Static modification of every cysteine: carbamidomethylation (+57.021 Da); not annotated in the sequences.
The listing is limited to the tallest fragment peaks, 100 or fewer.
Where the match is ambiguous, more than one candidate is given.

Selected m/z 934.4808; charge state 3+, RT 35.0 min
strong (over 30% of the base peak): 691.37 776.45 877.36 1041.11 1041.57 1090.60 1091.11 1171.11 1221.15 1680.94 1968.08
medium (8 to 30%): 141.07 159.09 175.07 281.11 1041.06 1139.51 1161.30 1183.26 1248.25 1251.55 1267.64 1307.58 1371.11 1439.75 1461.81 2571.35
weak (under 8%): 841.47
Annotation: {"776.45": "y14^2+", "1090.60": "y19^2+", "1221.15": "y21^2+", "1680.94": "y15", "1968.08": "y17", "1041.06": "y18^2+", "159.09": "immonium W", "175.07": "b2", "1307.58": "b11"}
Interpretation: SSWTCVLTWEGITEPRPLVTEAIR
Probability: 0.90
Molecular formula: C125H197N33O38S
Calculated monoisotopic mass: 2800.4218 Da
Cleavages seen: 8 of 23
Measured neutral mass: 2800.421 Da
Stretches of unproven order: T4-C5, T8-W9, I12-R24

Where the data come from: The peptides result from digestion with trypsin. Analysis was carried out on TripleTOF 6600+.